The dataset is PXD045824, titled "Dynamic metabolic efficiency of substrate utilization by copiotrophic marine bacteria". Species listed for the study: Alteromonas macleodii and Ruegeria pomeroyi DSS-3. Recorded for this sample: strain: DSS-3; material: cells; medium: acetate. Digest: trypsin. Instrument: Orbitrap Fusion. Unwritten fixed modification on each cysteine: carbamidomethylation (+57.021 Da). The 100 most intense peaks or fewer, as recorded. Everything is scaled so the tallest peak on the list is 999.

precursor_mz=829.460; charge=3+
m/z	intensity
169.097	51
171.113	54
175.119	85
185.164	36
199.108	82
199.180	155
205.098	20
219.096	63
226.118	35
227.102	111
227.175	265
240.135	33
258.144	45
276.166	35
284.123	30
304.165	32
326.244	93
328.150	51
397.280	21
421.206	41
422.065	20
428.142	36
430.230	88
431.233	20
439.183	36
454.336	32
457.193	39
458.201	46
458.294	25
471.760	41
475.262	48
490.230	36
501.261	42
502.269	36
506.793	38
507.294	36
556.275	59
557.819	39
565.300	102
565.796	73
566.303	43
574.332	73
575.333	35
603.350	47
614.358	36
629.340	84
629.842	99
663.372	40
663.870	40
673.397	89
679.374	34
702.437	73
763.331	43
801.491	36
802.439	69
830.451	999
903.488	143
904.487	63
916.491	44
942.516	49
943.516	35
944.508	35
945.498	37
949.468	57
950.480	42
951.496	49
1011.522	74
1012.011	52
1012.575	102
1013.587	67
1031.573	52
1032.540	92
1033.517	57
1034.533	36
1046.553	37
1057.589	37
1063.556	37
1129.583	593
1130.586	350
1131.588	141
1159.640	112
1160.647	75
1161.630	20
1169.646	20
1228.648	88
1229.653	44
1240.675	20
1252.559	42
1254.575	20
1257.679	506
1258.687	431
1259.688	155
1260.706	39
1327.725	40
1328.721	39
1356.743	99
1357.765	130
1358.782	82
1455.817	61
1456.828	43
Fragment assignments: 175.12 y1+; 276.17 y2+; 475.26 y4+; 574.33 y5+; 673.40 y6+; 802.44 y7+; 903.49 y8+; 1032.54 y9+; 1129.58 y10+; 565.30 y10++; 1228.65 y11+; 1327.73 y12+; 454.34 b4+; 1012.58 b11+; 506.79 b11++; 1159.64 b12+; 1357.77 b14+; 240.14 int VAS-H2O; 258.14 int VAS; 304.17 int GFV; 326.24 int LLV; 328.15 int PET; 397.28 int LLVA; 457.19 int PETE; 507.29 b11++ 13C; 565.80 y10++ 13C; 566.30 y10++ 13C2; 575.33 y5+ 13C; 904.49 y8+ 13C; 1013.59 b11+ 13C; 1130.59 y10+ 13C; 1131.59 y10+ 13C2; 1160.65 b12+ 13C; 1229.65 y11+ 13C; 1328.72 y12+ 13C
Interpretation: KLLVASTAGNGFVVPETEVVAQTR
Match probability: 99%
Theoretical neutral mass: 2485.3540 Da; Explained intensity: 37%; Bonds covered: 13 of 23; Observed mass: 2485.358 Da; Residues the ladder does not order: K1-V4, A5-G11, A21-Q22